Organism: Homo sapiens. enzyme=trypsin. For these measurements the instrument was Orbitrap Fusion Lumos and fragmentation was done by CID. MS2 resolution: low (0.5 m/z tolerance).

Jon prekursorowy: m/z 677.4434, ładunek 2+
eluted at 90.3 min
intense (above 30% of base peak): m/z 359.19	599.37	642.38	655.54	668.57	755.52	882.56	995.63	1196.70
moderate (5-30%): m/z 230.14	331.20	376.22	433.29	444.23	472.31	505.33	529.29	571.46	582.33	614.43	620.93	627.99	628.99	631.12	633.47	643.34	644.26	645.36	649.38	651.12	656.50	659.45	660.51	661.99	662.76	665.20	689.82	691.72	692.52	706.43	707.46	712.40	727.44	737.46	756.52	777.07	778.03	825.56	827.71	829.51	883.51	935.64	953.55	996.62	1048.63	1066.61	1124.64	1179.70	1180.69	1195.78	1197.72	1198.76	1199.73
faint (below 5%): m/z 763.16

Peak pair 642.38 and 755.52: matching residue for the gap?
Taking the difference yields 113.14, in agreement with leucine or isoleucine (L/I), residue mass 113.08.

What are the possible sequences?
(tmt)-ELGIIPTIIR
Confidence in the match: 99%

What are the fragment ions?
331.20 (a1), 359.19 (b1), 444.23 (a2), 472.31 (b2), 529.29 (b3), 582.33 (y5-NH3), 599.37 (y5), 614.43 (a4), 642.38 (b4), 643.34 (b4 isotope), 668.57 (prec-H2O++), 712.40 (y6), 727.44 (a5), 737.46 (b5-H2O), 755.52 (b5), 756.52 (b5 isotope), 825.56 (y7), 882.56 (y8), 883.51 (y8 isotope), 935.64 (b7-H2O), 953.55 (b7), 995.63 (y9), 996.62 (y9 isotope), 1048.63 (b8-H2O), 1066.61 (b8), 1179.70 (b9), 1180.69 (b9 isotope)

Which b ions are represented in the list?
b1, b2, b3, b4, b5, b7, b8 and b9.

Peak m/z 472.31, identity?
Peak at m/z 472.31, assigned b2: the first 2 residues (EL), charge 1+.

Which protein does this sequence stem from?
Probable aminopeptidase NPEPL1 (NPEPL1, Q8NDH3), residues 207 to 216.